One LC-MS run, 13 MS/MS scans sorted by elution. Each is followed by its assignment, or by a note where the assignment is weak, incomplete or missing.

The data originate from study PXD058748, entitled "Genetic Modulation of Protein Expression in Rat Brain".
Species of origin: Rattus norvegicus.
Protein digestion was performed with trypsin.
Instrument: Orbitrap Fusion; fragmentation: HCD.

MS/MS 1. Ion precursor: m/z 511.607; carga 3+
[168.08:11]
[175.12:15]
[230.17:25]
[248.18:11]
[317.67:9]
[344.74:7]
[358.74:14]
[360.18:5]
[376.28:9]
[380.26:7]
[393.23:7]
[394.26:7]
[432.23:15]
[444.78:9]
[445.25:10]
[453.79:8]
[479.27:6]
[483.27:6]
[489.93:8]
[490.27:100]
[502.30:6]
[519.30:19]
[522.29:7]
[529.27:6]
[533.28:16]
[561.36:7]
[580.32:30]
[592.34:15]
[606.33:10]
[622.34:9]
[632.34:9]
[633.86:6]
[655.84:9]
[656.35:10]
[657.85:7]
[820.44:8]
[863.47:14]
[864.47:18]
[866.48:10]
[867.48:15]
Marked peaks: y1 +R = 175.12, b2 +[TMT6plex]-SD = 432.23, b3 +T = 533.28, b4 +V = 632.34, b6 2+ +TR = 445.25, b8 2+ +PG = 522.29, b10 2+ +PA = 606.33, y5-CH4SO = 483.27, y6-CH4SO = 580.32, precursor-CH4SO 3+ = 490.27, intact tag = 230.17
Likeliest peptide: [TMT6plex]-SDTVTRPGPAM[Oxidation]R
Estimated probability: 0.99
Other candidates: -
Mods: a TMT 6/10/11-plex tag on the N-terminus and oxidation on M11
Explained intensity: 46%
Taxon: Rattus norvegicus
Order not fixed by the main ion series: S1-D2, T5-R6, P7-G8, P9-A10

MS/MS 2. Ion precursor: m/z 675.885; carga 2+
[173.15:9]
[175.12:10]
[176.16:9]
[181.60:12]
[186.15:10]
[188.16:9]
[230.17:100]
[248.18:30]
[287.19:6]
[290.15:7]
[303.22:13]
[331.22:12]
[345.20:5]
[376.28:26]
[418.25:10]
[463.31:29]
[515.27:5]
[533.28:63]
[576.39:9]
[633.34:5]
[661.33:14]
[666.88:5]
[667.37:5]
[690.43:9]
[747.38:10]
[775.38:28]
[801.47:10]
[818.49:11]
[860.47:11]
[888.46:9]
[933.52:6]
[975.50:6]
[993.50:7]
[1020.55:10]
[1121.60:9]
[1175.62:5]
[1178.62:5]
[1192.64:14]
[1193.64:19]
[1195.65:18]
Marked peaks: y1 +K[TMT6plex] = 376.28, y2 +S = 463.31, y3 +L = 576.39, y4 +N = 690.43, y5 +Q = 818.49, y6 +D = 933.52, y7 +S = 1020.55, b1 +[TMT6plex]-T = 331.22, b2 +S = 418.25, b3 +D = 533.28, b4 +Q = 661.33, b5 +N = 775.38, b6 +L = 888.46, b7 +S = 975.50, y5-NH3 = 801.47, b3-H2O = 515.27, a1 = 303.22, a4 = 633.34, a5 = 747.38, a6 = 860.47, precursor-H2O 2+ = 666.88, precursor-NH3 2+ = 667.37, intact tag = 230.17
Likeliest peptide: [TMT6plex]-TSDQNLSK[TMT6plex]
Estimated probability: 0.99
Other candidates: -
Mods: a TMT 6/10/11-plex tag on the N-terminus and a TMT 6/10/11-plex tag on K8
Explained intensity: 69%
Taxon: Rattus norvegicus
Order not fixed by the main ion series: none

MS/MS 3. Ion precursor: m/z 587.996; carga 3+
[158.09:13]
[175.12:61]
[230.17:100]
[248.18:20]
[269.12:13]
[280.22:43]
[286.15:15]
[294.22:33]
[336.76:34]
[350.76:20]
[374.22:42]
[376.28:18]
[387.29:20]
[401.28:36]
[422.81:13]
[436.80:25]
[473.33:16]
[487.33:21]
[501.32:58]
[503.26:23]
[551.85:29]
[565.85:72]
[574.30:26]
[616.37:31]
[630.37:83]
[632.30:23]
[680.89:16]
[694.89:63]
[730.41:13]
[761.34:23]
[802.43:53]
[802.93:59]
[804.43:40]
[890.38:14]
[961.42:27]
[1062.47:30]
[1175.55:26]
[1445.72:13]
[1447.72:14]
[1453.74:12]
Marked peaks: y1 +R = 175.12, y3 +AQ = 374.22, y4 +E = 503.26, y5 +E = 632.30, y6 +E = 761.34, y7 +E = 890.38, y8 +A = 961.42, y9 +T = 1062.47, y10 +L = 1175.55, b1 2+ +[TMT6plex]-K[TMT6plex] = 294.22, b2 2+ +L = 350.76, b3 2+ +T = 401.28, b4 2+ +A = 436.80, b5 2+ +E = 501.32, b6 2+ +E = 565.85, b7 2+ +E = 630.37, b8 2+ +E = 694.89, b9 2+ +A = 730.41, y1-NH3 = 158.09, y2-NH3 = 286.15, intact tag = 230.17
Likeliest peptide: [TMT6plex]-K[TMT6plex]LTAEEEEAQR
Estimated probability: 0.99
Other candidates: -
Mods: a TMT 6/10/11-plex tag on the N-terminus and a TMT 6/10/11-plex tag on K1
Explained intensity: 62%
Taxon: Rattus norvegicus
Order not fixed by the main ion series: none

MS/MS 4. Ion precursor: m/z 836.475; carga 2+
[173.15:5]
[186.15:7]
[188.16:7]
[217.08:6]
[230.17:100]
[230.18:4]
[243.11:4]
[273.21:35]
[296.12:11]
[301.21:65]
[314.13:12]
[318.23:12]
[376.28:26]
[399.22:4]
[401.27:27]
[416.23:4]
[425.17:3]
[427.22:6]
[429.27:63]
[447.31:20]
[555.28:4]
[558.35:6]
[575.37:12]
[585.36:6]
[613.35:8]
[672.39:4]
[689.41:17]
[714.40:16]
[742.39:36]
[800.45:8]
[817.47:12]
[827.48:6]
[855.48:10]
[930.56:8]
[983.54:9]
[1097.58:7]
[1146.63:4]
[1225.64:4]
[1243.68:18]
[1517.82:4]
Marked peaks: y1 +K[TMT6plex] = 376.28, y2 +A = 447.31, y3 +Q = 575.37, y4 +N = 689.41, y5 +Q = 817.47, y6 +I = 930.56, y8 +SE = 1146.63, y9 +P = 1243.68, b1 +[TMT6plex]-A = 301.21, b2 +Q = 429.27, b4 +PS = 613.35, b5 +E = 742.39, b6 +I = 855.48, b7 +Q = 983.54, b8 +N = 1097.58, b9 +Q = 1225.64, y3-NH3 = 558.35, y4-NH3 = 672.39, y5-NH3 = 800.45, a1 = 273.21, a2 = 401.27, a4 = 585.36, a5 = 714.40, a6 = 827.48, int. SE = 217.08, int. QN = 243.11, int. PSE-H2O = 296.12, int. PSE = 314.13, int. PSEI = 427.22, int. PSEIQ = 555.28, intact tag = 230.17
Likeliest peptide: [TMT6plex]-AQPSEIQNQAK[TMT6plex]
Estimated probability: 0.99
Other candidates: -
Mods: a TMT 6/10/11-plex tag on the N-terminus and a TMT 6/10/11-plex tag on K11
Explained intensity: 92%
Taxon: Rattus norvegicus
Order not fixed by the main ion series: none

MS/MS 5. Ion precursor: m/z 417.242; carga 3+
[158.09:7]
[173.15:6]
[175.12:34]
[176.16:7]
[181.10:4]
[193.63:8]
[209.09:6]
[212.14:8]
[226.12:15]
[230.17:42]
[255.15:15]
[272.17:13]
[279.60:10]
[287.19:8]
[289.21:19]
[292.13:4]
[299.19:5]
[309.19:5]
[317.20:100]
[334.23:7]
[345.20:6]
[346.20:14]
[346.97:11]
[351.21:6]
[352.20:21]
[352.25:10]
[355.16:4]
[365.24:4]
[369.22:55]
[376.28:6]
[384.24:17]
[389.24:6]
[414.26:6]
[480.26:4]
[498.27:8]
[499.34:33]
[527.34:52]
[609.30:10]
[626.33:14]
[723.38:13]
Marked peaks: y1 +R = 175.12, y2 +P = 272.17, y3 +P = 369.22, y4 +E = 498.27, y5 +Q = 626.33, y6 +P = 723.38, b1 +[TMT6plex]-S = 317.20, b2 +P = 414.26, b3 +L = 527.34, y1-NH3 = 158.09, y2-NH3 = 255.15, y3-H2O = 351.21, y3-NH3 = 352.20, y4-H2O = 480.26, y5-NH3 = 609.30, a1 = 289.21, a3 = 499.34, int. PQ = 226.12, int. PQE = 355.16, intact tag = 230.17
Likeliest peptide: [TMT6plex]-SPLPQEPPR
Estimated probability: 0.99
Other candidates: -
Mods: a TMT 6/10/11-plex tag on the N-terminus
Explained intensity: 75%
Order not fixed by the main ion series: none

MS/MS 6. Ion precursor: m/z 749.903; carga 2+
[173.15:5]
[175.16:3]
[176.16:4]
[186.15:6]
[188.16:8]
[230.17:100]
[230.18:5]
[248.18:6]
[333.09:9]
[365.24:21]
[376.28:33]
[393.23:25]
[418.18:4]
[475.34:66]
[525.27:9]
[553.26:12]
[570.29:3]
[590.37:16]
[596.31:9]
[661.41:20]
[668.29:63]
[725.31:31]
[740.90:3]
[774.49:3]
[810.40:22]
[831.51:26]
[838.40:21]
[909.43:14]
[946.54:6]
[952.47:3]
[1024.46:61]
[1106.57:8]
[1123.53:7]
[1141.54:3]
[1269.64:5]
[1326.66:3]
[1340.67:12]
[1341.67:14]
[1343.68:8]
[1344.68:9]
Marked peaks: y1 +K[TMT6plex] = 376.28, y2 +V = 475.34, y3 +D = 590.37, y4 +A = 661.41, y5 +I = 774.49, y6 +G = 831.51, y7 +D = 946.54, y8 +C[Carbamidomethyl] = 1106.57, b1 +[TMT6plex]-Y = 393.23, b2 +C[Carbamidomethyl] = 553.26, b3 +D = 668.29, b4 +G = 725.31, b5 +I = 838.40, b6 +A = 909.43, b7 +D = 1024.46, b8 +V = 1123.53, a1 = 365.24, a2 = 525.27, a5 = 810.40, precursor-H2O 2+ = 740.90, int. C[Carbamidomethyl]DG = 333.09, intact tag = 230.17
Likeliest peptide: [TMT6plex]-YC[Carbamidomethyl]DGIADVK[TMT6plex]
Estimated probability: 0.99
Other candidates: -
Mods: a TMT 6/10/11-plex tag on the N-terminus, carbamidomethylation on C2 and a TMT 6/10/11-plex tag on K9
Explained intensity: 84%
Taxon: Rattus norvegicus
Order not fixed by the main ion series: none

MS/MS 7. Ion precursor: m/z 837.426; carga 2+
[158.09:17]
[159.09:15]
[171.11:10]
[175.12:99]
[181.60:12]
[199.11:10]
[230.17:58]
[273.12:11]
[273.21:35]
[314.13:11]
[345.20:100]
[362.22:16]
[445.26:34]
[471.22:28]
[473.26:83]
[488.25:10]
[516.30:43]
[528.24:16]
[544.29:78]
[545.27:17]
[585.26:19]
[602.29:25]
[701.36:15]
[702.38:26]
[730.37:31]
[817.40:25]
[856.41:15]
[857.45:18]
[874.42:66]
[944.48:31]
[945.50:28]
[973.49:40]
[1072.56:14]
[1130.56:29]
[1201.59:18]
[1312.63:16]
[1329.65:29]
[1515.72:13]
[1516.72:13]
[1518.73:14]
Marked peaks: y1 +R = 175.12, y4 +PTD = 488.25, y5 +G = 545.27, y6 +G = 602.29, y7 +V = 701.36, y9 +GV = 857.45, y10 +S = 944.48, y11 +W = 1130.56, y12 +A = 1201.59, y13 +Q = 1329.65, b1 +[TMT6plex]-D = 345.20, b2 +Q = 473.26, b3 +A = 544.29, b4 +W = 730.37, b5 +S = 817.40, b6 +G = 874.42, b7 +V = 973.49, b8 +V = 1072.56, y1-NH3 = 158.09, y2-NH3 = 273.12, y4-NH3 = 471.22, y5-NH3 = 528.24, y6-NH3 = 585.26, y13-NH3 = 1312.63, b6-H2O = 856.41, a2 = 445.26, a3 = 516.30, a4 = 702.38, a7 = 945.50, int. PT-CO = 171.11, int. PT = 199.11, int. PTD = 314.13, imm(W) = 159.09, intact tag = 230.17
Likeliest peptide: [TMT6plex]-DQAWSGVVGGPTDR
Estimated probability: 0.99
Other candidates: -
Mods: a TMT 6/10/11-plex tag on the N-terminus
Explained intensity: 91%
Taxon: Rattus norvegicus
Order not fixed by the main ion series: P11-D13

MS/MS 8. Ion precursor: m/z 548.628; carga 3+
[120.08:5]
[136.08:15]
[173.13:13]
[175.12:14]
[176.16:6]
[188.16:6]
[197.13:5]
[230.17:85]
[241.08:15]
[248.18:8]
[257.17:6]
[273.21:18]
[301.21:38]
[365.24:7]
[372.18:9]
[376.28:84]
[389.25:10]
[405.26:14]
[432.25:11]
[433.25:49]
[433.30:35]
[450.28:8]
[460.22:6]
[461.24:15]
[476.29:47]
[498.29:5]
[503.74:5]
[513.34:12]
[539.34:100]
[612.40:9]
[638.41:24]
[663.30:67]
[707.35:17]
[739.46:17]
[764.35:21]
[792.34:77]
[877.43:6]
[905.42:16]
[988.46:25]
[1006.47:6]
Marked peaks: y1 +K[TMT6plex] = 376.28, y2 +Y = 539.34, y3 +V = 638.41, y4 +T = 739.46, b1 +[TMT6plex]-A = 301.21, b2 +C[Carbamidomethyl] = 461.24, b4 +SD = 663.30, b5 +E = 792.34, b6 +L = 905.42, b7 +T = 1006.47, b7-H2O = 988.46, a1 = 273.21, a5 = 764.35, a6 = 877.43, imm(Y) = 136.08, intact tag = 230.17
Likeliest peptide: [TMT6plex]-AC[Carbamidomethyl]SDELTVYK[TMT6plex]
Estimated probability: 0.99
Other candidates: -
Mods: a TMT 6/10/11-plex tag on the N-terminus, carbamidomethylation on C2 and a TMT 6/10/11-plex tag on K10
Explained intensity: 65%
Taxon: Rattus norvegicus
Order not fixed by the main ion series: S3-D4

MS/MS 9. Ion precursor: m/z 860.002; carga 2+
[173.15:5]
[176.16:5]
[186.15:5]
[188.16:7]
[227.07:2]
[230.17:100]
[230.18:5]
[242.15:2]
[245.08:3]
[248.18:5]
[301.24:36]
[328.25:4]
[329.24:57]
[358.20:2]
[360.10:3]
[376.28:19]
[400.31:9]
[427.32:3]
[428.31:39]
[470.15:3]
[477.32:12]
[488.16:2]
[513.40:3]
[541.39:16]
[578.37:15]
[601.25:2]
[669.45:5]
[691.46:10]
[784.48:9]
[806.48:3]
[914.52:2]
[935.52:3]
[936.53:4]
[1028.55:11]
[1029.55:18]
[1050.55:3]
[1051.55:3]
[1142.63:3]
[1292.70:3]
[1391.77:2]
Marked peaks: y1 +K[TMT6plex] = 376.28, y2 +T = 477.32, y3 +T = 578.37, y4 +I = 691.46, y5 +D = 806.48, y6 +E = 935.52, y7 +D = 1050.55, b1 +[TMT6plex]-V = 329.24, b2 +V = 428.31, b3 +L = 541.39, b4 +Q = 669.45, b5 +D = 784.48, b7 +ED = 1028.55, a1 = 301.24, a2 = 400.31, a3 = 513.40, int. DE-H2O = 227.07, int. LQ = 242.15, int. DE = 245.08, int. DED = 360.10, int. QDED = 488.16, intact tag = 230.17, y6 iso1 = 936.53, y7 iso1 = 1051.55
Likeliest peptide: [TMT6plex]-VVLQDEDITTK[TMT6plex]
Estimated probability: 0.99
Other candidates: -
Mods: a TMT 6/10/11-plex tag on the N-terminus and a TMT 6/10/11-plex tag on K11
Explained intensity: 83%
Taxon: Rattus norvegicus
Order not fixed by the main ion series: none

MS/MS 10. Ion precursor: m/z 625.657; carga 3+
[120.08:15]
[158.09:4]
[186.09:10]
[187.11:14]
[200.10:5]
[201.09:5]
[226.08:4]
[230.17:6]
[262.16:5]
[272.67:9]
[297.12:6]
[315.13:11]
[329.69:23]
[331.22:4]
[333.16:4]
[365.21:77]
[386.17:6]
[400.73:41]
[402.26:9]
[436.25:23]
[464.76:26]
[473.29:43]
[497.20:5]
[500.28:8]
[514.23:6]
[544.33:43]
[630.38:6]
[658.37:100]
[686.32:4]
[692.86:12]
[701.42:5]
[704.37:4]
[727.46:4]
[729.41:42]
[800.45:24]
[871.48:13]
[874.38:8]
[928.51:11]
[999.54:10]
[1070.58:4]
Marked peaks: y7 = 704.37, b4 = 686.32, b6 +MG = 874.38, y1-NH3 = 158.09, intact tag = 230.17
Likeliest peptide: [TMT6plex]-DPEDMGVVVSLGTGNR
Estimated probability: 0.60
Other candidates: something unlisted, 0.40

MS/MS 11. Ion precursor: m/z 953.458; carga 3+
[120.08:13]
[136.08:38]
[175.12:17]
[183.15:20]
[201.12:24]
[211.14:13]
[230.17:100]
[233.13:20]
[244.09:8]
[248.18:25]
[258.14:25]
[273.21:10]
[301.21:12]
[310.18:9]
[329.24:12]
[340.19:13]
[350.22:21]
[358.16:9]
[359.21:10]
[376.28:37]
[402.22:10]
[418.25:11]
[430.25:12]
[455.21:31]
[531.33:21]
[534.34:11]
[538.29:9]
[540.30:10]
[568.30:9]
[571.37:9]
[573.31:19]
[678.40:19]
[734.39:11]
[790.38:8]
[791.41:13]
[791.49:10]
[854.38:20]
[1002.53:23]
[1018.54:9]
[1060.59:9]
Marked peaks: y1 +R = 175.12, y8 = 734.39, y9 +G = 791.41, b2 +[TMT6plex]-ST = 418.25, b3 +L = 531.33, b4 +F = 678.40, b5 +L = 791.49, imm(F) = 120.08, intact tag = 230.17
Likeliest peptide: [TMT6plex]-STLFLSTDAGDEDGGDSGLGPGGPPGPR
Estimated probability: 0.90
Other candidates: -
Mods: a TMT 6/10/11-plex tag on the N-terminus
Explained intensity: 30%
Taxon: Rattus norvegicus
Order not fixed by the main ion series: S1-T2, S6-L19, P21-P27

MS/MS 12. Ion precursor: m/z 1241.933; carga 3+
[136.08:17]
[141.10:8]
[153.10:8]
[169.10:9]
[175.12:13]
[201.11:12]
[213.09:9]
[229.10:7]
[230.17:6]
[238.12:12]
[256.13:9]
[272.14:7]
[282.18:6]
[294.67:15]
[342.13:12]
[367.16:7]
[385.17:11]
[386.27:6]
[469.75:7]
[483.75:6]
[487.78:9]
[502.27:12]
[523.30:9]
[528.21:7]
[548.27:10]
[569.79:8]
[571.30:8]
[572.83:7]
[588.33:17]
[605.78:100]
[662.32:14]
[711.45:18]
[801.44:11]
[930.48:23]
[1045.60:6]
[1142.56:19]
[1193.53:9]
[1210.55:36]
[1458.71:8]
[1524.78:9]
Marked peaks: y1 +R = 175.12, y5 = 502.27, y7 +WL = 801.44, y8 +E = 930.48, y10 +PD = 1142.56, y14 = 1524.78, b1 +[TMT6plex]-R = 386.27, b3 +SD = 588.33, b3 2+ = 294.67, b6 2+ +SYQ = 483.75, b7 2+ +E = 548.27, b8 +D = 1210.55, b8 2+ = 605.78, b9 2+ +I = 662.32, y2-NH3 = 272.14, b3-NH3 = 571.30, b8-NH3 = 1193.53, int. PA-CO = 141.10, int. PA = 169.10, int. PM-CO = 201.11, int. PD = 213.09, int. PM = 229.10, int. TPG-H2O = 238.12, int. TPG = 256.13, int. PAL = 282.18, int. PDE = 342.13, int. PGTE = 385.17, int. PDEW = 528.21, imm(Y) = 136.08, intact tag = 230.17
Likeliest peptide: [TMT6plex]-RSDSYQEDIYPMTPGTEPALTPDEWLGGVNR
Estimated probability: 0.90
Other candidates: -
Mods: a TMT 6/10/11-plex tag on the N-terminus
Explained intensity: 84%
Taxon: Rattus norvegicus
Order not fixed by the main ion series: S2-D3, S4-Q6, Y10-E17, P18-T21, P22-D23, W25-L26, G27-N30

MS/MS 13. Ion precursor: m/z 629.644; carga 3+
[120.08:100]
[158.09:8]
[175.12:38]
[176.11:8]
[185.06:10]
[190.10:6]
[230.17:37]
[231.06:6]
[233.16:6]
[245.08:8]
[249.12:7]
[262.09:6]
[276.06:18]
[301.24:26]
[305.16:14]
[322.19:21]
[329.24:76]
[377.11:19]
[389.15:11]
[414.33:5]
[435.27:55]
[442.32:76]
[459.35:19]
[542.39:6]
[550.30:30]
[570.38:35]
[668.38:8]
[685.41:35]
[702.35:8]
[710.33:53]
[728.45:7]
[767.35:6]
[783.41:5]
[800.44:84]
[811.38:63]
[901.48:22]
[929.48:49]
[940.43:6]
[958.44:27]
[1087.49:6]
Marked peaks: y1 +R = 175.12, y2 +F = 322.19, y3 +L = 435.27, y4 +D = 550.30, y5 +C[Carbamidomethyl] = 710.33, y6 +T = 811.38, y7 +F = 958.44, y8 +E = 1087.49, b1 +[TMT6plex]-V = 329.24, b2 +L = 442.32, b3 +Q = 570.38, b4 +D = 685.41, b5 +D = 800.44, b6 +E = 929.48, y1-NH3 = 158.09, y2-NH3 = 305.16, y7-H2O = 940.43, b4-NH3 = 668.38, b5-NH3 = 783.41, a1 = 301.24, a2 = 414.33, a3 = 542.39, a6 = 901.48, int. DD = 231.06, int. DE = 245.08, int. FT = 249.12, int. TC[Carbamidomethyl] = 262.09, int. C[Carbamidomethyl]D = 276.06, int. TC[Carbamidomethyl]D = 377.11, int. C[Carbamidomethyl]DL = 389.15, imm(F) = 120.08, intact tag = 230.17
Likeliest peptide: [TMT6plex]-VLQDDEFTC[Carbamidomethyl]DLFR
Estimated probability: 0.99
Other candidates: -
Mods: a TMT 6/10/11-plex tag on the N-terminus and carbamidomethylation on C9
Explained intensity: 93%
Taxon: Rattus norvegicus
Order not fixed by the main ion series: none